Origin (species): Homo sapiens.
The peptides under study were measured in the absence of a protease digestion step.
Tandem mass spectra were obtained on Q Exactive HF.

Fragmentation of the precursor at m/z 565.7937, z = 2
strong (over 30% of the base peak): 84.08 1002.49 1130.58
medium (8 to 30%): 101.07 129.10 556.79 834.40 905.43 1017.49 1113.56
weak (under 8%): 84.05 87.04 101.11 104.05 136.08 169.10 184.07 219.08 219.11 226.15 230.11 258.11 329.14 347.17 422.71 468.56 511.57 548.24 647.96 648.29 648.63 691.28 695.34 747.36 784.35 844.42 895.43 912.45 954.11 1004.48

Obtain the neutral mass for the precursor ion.
1129.573 Da. Working: subtract the proton mass 1.00728 from the m/z, then multiply by 2.

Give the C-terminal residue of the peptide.
The residue is leucine or isoleucine (L/I).

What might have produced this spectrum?
KPASQREDSL [secure, 99%]

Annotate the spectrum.
  84.05 imm E-H2O
  84.08 imm K-NH3
  101.07 imm Q
  101.11 a1
  226.15 b2
  556.79 prec-H2O²⁺
  834.40 y7
  895.43 b8-NH3
  905.43 y8
  912.45 b8
  1002.49 y9
  1130.58 prec

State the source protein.
Protein eva-1 homolog C (EVA1C, P58658), residues 101 to 110.

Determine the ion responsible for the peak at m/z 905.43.
Peak m/z 905.43 -> y8: the last 8 residues (ASQREDSL), charge 1+.

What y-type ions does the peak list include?
y7, y8 and y9.